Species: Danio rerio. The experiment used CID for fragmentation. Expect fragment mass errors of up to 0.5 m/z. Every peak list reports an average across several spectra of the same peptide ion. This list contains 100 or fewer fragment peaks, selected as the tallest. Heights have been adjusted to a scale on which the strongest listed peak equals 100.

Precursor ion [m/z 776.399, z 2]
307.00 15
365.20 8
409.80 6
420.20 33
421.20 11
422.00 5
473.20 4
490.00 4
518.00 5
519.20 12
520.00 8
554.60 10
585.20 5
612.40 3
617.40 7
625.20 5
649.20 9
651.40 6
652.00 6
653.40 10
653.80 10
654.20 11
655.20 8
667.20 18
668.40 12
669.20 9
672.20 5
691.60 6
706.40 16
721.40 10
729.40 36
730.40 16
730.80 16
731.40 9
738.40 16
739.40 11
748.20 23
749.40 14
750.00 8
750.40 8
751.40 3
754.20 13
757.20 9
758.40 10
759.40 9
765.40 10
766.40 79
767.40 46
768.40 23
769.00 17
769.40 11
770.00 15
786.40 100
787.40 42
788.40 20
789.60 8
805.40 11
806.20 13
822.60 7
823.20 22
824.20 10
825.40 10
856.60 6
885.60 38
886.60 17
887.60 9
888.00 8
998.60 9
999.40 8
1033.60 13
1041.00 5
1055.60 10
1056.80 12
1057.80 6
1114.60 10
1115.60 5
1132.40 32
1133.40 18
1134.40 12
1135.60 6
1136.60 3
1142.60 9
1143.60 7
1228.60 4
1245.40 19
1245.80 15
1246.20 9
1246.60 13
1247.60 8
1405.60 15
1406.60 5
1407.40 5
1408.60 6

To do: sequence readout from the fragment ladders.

For precursor m/z 776.399 and charge 2+: neutral mass 1550.783 Da.

With water plus a proton (19.018) as the starting point, the y ladder from the C-terminus reads:
y? 307.00: +287.98 = a gap (residues unknown)
y? 420.20: +113.20 = L/I
y? 519.20: +99.00 = V
y? 729.40: +210.20 = a gap (could be L/I + P, in either order)
y? 786.40: +57.00 = G
y? 885.60: +99.20 = V
y? 998.60: +113.00 = L/I
y? 1055.60: +57.00 = G
y? 1142.60: +87.00 = S
What is left from the last y ion to MH+: 409.19 = a gap (residues unknown)

Reading the b ions from the N-terminus, with a proton (1.007) as the start:
b? 667.20: +666.19 = a gap (residues unknown)
b? 766.40: +99.20 = V
b? 823.20: +56.80 = G
b? 1033.60: +210.40 = a gap (could be L/I + P, in either order)
b? 1132.40: +98.80 = V
b? 1245.40: +113.00 = L/I
b? 1405.60: +160.20 = a gap (could be C + G, in either order)
Mass difference, last b ion to MH+ minus H2O: 128.18 = K/Q

So far the sequence reads <409.19>SGLVG<210.40>VL<160.20>(K/Q), with masses in place of the unread parts. L is written for L/I.

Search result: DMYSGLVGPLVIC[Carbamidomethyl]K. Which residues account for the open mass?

The gap of 409.19 is DMY, calculated 409.131.
The gap of 210.40 is PL, calculated 210.137.
The gap of 160.20 is C[Carbamidomethyl], calculated 160.031.
Calculated mass 1550.784 Da; observed 1550.783 Da.

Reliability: 0.99
Fragment ions: 786.40: y7, 766.40: b7, 787.40: y7 isotope, 885.60: y8, 729.40: y6, 420.20: y3, 1132.40: b11, 748.20: b7-H2O, 823.20: b8, 1245.40: b12, 667.20: b6, 1133.40: b11 isotope, 886.60: y8 isotope, 730.40: y6 isotope, 307.00: y2, 1405.60: b13, 1033.60: b10, 519.20: y4, 805.40: b8-H2O, 421.20: y3 isotope, 1055.60: y10, 653.40: y12++, 824.20: b8 isotope, 1114.60: b11-H2O, 649.20: b6-H2O, 998.60: y9, 1142.60: y11, 1143.60: y11 isotope, 1406.60: b13 isotope, 1115.60: b11-H2O isotope